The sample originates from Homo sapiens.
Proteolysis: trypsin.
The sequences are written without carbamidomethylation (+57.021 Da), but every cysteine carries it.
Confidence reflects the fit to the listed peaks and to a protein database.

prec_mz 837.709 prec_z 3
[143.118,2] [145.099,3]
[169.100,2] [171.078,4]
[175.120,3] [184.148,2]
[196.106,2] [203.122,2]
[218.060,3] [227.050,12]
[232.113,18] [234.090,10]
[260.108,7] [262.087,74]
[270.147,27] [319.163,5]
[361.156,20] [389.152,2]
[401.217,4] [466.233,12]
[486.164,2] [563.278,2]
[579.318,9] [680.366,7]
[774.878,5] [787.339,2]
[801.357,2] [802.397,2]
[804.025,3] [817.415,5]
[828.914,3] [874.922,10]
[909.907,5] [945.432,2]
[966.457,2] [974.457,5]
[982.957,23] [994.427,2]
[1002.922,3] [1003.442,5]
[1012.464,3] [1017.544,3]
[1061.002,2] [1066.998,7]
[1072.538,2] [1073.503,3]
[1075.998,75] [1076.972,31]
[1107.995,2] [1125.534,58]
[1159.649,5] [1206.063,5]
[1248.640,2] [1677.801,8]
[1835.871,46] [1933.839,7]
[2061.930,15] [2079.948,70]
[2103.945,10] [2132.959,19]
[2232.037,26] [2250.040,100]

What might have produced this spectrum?
1. TCVADESAENCDK(+14.02)SLHTLFGDK	90%

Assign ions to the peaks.
  2250.040 y20
  1075.998 y19^2
  262.087 b2
  2079.948 y18
  1125.534 y20^2
  1835.871 y16
  2232.037 y20-H2O
  982.957 y17^2
  361.156 b3
  2132.959 y19-H2O
  232.113 int. CV-CO
  2061.930 y18-H2O
  466.233 y4
  234.090 a2
  874.922 y15^2
  579.318 y5
  1677.801 y14
  1066.998 y19-H2O^2
  680.366 y6
  260.108 int. CV
  1159.649 y10
  319.163 y3
  774.878 y13^2
  974.457 y17-NH3^2
  1017.544 y9

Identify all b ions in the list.
b2 and b3.

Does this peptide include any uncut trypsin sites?
None.

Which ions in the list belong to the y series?
y3, y4, y5, y6, y9, y10, y13, y14, y15, y16, y17, y18, y19 and y20.